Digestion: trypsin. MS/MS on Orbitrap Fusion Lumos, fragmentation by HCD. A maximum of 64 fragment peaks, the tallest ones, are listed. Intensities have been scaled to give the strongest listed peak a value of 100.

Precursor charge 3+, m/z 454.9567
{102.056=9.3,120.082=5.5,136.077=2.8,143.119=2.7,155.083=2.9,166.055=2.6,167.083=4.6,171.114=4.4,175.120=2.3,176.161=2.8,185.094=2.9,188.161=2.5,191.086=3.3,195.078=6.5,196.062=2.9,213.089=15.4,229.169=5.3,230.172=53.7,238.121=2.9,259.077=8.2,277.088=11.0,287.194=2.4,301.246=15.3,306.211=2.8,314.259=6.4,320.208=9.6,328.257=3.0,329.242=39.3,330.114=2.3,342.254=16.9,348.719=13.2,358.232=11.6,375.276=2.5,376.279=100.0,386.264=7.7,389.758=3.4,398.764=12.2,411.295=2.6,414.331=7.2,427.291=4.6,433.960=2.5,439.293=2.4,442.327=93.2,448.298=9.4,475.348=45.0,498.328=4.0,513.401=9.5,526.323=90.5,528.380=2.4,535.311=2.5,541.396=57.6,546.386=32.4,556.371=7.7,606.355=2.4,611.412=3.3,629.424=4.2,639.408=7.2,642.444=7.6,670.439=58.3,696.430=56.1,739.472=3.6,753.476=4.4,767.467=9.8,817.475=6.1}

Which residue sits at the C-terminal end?
K (lysine).

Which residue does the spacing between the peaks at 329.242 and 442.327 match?
The difference is 113.085, which corresponds to leucine or isoleucine (L/I), residue mass 113.084.

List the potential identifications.
[+229.1629]-VLVEM[+15.9949]AVK[+229.1629] (99%)

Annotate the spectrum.
y1 (376.279), y2 (475.348), y3 (546.386), b1 (329.242), b2 (442.327), b3 (541.396), b4 (670.439), b5 (817.475), y4-64 (629.424), b5-64 (753.476), a1 (301.246), a2 (414.331), a3 (513.401), a4 (642.444), int. AV-28 (143.119), int. AV (171.114), int. EM[+15.9949]-18 (259.077), int. EM[+15.9949] (277.088), immonium E (102.056), intact tag (230.172)

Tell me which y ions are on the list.
y1, y2 and y3.